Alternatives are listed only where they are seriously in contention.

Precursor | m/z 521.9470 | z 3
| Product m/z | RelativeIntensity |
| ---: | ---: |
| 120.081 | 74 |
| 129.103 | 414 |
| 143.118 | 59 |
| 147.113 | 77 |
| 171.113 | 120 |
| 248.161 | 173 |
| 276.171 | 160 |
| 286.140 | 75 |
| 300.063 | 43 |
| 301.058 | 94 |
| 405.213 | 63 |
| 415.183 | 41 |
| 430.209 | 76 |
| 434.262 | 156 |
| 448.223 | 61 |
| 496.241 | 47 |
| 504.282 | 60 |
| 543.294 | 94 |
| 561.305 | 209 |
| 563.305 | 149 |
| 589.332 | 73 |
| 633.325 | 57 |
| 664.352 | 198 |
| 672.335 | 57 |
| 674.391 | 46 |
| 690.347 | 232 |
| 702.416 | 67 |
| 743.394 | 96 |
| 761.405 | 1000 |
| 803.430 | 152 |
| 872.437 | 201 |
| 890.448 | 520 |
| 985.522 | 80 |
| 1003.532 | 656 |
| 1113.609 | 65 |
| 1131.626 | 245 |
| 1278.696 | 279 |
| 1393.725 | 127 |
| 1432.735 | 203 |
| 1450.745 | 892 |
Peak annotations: immonium F at 120.081, y1-H2O at 129.103, a2 at 143.118, y1 at 147.113, b2 at 171.113, y2 at 248.161, internal-FK at 276.171, b3 at 286.140, internal-PTES at 415.183, y4 at 434.262, internal-GDFK at 448.223, internal-DFKI at 504.282, b5-H2O at 543.294, b5 at 561.305, y5 at 563.305, y6 at 664.352, b6 at 674.391, y7-H2O at 743.394, y7 at 761.405, b7 at 803.430, y8-H2O at 872.437, y8 at 890.448, y9-H2O at 985.522, y9 at 1003.532, y10-H2O at 1113.609, y10 at 1131.626, y11 at 1278.696, y12 at 1393.725, y13-H2O at 1432.735, y13 at 1450.745
Proposed sequence: LGDFKIEPTESVTK - confident, 99%
Mods: none
Molecular formula: C70H114N16O24
Theoretical neutral mass: 1562.8192 Da
Matched intensity: 89%
Bonds covered: 12 of 13
Residues the ladder does not order: S11-V12

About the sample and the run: Species listed for the study: Spodoptera frugiperda and Trichoplusia ni. The sample: strain: High Five; material: cells; extract: tryptic peptides, high pH reversed-phase prefractionated; method: MaxQuant Andromeda peak list, HCD FTMS. Protease: trypsin. Fragment peaks have been charge-reduced to 1+ wherever their charge could be determined.